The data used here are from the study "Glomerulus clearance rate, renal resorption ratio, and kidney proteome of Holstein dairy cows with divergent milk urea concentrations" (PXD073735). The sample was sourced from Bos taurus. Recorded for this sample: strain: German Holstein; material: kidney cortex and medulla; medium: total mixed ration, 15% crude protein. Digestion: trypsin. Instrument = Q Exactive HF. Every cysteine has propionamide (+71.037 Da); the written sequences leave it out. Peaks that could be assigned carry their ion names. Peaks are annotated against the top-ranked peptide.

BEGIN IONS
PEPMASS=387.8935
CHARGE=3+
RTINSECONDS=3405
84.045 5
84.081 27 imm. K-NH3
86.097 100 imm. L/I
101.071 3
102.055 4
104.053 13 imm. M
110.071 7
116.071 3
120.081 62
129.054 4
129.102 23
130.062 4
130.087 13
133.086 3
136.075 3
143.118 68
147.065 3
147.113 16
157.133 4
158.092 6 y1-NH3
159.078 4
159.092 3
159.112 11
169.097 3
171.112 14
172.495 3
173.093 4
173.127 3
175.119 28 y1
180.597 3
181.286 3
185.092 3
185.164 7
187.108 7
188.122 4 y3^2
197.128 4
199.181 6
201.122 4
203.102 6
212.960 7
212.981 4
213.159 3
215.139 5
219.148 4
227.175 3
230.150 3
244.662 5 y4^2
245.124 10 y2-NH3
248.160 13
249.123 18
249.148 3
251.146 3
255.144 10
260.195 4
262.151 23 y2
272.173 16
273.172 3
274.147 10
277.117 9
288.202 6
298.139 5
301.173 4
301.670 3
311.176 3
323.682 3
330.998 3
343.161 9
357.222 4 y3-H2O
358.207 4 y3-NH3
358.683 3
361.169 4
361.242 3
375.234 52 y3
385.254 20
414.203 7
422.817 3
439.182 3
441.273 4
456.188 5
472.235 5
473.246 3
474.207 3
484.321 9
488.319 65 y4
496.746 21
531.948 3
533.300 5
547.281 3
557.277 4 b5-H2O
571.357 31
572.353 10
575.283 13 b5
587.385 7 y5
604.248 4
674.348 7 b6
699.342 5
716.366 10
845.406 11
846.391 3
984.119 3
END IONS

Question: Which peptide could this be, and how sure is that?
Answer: MKDSLVLLSR
Est. probability: 0.98
Could also be: none in contention

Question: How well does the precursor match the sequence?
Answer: Against the calculated m/z of 387.8935, the error is -0.1 ppm.

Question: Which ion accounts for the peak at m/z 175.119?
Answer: m/z 175.119 = y1; the last residue (R), charge 1+.

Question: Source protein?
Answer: Probable cytosolic iron-sulfur protein assembly protein CIAO1 (CIAO1, Q32PJ6), residues 1 to 10.